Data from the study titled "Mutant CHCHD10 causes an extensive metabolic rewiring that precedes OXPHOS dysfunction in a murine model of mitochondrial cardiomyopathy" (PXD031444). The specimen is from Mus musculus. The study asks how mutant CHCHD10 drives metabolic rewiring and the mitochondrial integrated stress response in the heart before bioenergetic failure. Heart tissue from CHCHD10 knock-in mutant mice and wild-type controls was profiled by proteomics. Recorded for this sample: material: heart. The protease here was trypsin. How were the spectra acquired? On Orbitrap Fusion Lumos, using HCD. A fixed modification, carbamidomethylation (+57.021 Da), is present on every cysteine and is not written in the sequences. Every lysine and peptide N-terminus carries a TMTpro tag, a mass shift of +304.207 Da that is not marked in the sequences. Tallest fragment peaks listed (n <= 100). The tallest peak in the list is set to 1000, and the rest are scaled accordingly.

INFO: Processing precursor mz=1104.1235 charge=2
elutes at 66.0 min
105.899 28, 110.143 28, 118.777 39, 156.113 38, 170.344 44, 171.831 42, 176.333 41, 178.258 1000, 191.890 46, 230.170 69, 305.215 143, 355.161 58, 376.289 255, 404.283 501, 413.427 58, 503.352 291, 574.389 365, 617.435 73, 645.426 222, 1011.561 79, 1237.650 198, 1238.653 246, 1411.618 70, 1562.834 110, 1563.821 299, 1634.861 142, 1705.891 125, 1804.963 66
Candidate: VVAAPVEPEQLAGPELQR [very likely]
Monoisotopic mass: 2206.2282 Da
Intensity explained: 52%
Bonds covered: 6 of 17
Measured neutral mass: 2206.232 Da
Fragment annotation:
305.215: tag ion
355.161: PEQ internal
376.289: a1
404.283: b1
503.352: b2
574.389: b3
617.435: a4
645.426: b4
1011.561: y9
1237.650: y11
1238.653: y11 isotope